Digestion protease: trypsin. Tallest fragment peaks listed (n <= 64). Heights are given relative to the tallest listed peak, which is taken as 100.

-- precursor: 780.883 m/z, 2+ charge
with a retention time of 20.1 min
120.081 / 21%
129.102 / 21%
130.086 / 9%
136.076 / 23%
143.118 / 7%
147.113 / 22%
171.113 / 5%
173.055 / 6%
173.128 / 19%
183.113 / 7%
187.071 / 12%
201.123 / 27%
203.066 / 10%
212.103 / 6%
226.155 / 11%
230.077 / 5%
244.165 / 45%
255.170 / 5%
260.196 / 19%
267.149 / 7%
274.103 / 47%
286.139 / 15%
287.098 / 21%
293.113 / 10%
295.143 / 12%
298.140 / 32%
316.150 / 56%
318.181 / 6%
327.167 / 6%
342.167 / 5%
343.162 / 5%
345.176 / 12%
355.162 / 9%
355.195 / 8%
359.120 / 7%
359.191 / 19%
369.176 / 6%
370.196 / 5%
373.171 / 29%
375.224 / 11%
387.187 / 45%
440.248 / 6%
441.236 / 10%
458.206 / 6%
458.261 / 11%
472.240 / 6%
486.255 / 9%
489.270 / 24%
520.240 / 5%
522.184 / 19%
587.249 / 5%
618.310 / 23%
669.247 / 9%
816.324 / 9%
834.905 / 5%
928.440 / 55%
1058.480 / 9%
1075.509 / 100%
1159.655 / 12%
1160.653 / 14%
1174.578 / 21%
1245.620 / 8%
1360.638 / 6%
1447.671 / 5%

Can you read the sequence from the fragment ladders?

Precursor record: m/z 780.883 | charge 2+ | neutral mass 1559.751 Da.

Series: y; read from: C-terminus; start: water plus a proton (19.018):
y1 147.113: +128.095 = K
y2 260.196: +113.083 = L/I
y3 375.224: +115.028 = D
y4 489.270: +114.046 = N
y5 618.310: +129.040 = E
y7 928.440: +310.130 = a gap, perhaps F + Y
y8 1075.509: +147.069 = F
y9 1174.578: +99.069 = V
y10 1245.620: +71.042 = A
y11 1360.638: +115.018 = D
y12 1447.671: +87.033 = S
Between the last y ion and the whole peptide (MH+): 113.09 = L/I

b ions: N-terminus first, starting mass one proton (1.007):
b2 201.123: +200.116 = a gap, perhaps L/I + S, or T + V
b3 316.150: +115.027 = D
b4 387.187: +71.037 = A
b5 486.255: +99.068 = V

Partial sequence: LSDAVF[310.130]ENDLK. L = Leu or Ile.

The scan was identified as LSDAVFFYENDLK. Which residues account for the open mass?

FY accounts for the 310.130 gap (calc. 310.132).
Its calculated mass is 1559.751 Da, and the precursor gives 1559.751.

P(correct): 99%
Assignments: 147.113 -> y1; 260.196 -> y2; 375.224 -> y3; 489.270 -> y4; 618.310 -> y5; 928.440 -> y7; 1075.509 -> y8; 1174.578 -> y9; 1245.620 -> y10; 1360.638 -> y11; 1447.671 -> y12; 201.123 -> b2; 316.150 -> b3; 387.187 -> b4; 486.255 -> b5; 129.102 -> y1-H2O; 130.086 -> y1-NH3; 472.240 -> y4-NH3; 1058.480 -> y8-NH3; 183.113 -> b2-H2O; 298.140 -> b3-H2O; 369.176 -> b4-H2O; 173.128 -> a2; 359.191 -> a4; 458.261 -> a5; 143.118 -> internal AV-CO; 171.113 -> internal AV; 187.071 -> internal DA; 203.066 -> internal SD; 230.077 -> internal ND; 267.149 -> internal FF-CO; 274.103 -> internal SDA; 286.139 -> internal DAV; 293.113 -> internal YE; 295.143 -> internal FF; 318.181 -> internal AVF; 343.162 -> internal NDL; 359.120 -> internal END; 373.171 -> internal SDAV; 458.206 -> internal FFY; 522.184 -> internal YEND; 587.249 -> internal FFYE; 120.081 -> Imm-F; 136.076 -> Imm-Y